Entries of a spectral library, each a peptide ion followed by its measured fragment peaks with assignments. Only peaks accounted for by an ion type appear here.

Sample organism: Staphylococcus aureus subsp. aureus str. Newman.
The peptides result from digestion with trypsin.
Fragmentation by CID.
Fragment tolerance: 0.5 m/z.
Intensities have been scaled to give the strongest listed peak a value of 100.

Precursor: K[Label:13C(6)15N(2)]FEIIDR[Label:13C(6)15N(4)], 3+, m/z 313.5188
120.06 4 imm(F)
185.06 10 y1
207.05 50 b3^2 or y3^2
284.14 16 b2
300.17 100 y2
320.18 14 b5^2
413.27 92 y3 or b3
526.33 95 y4 or b4
Confidence in the match: 0.85

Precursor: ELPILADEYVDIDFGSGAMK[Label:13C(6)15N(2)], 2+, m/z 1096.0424
548.38 5 b5-H2O
558.29 7 y6
566.42 6 b5
619.49 4 b6-H2O
637.45 5 b6
705.46 13 y7
706.45 4 y7 iso1
820.50 38 y8
821.47 11 y8 iso1
863.48 6 b8-H2O
933.61 17 y9
934.58 6 y9 iso1
966.32 9 y18-H2O^2
975.33 100 y18^2
1044.51 7 b9
1048.56 36 y10
1049.67 20 y10 iso1
1143.68 11 b10
1144.71 6 b10 iso1
1147.66 25 y11
1148.69 8 y11 iso1
1310.81 20 y12
1311.84 13 y12 iso1
1371.93 12 b12
1372.90 7 b12 iso1
1439.78 14 y13
1440.80 5 y13 iso1
1554.80 17 y14
1555.78 13 y14 iso1
1625.95 18 y15
1626.98 15 y15 iso1
1738.87 7 y16
1739.91 6 y16 iso1
1778.08 4 b16
Confidence in the match: 0.99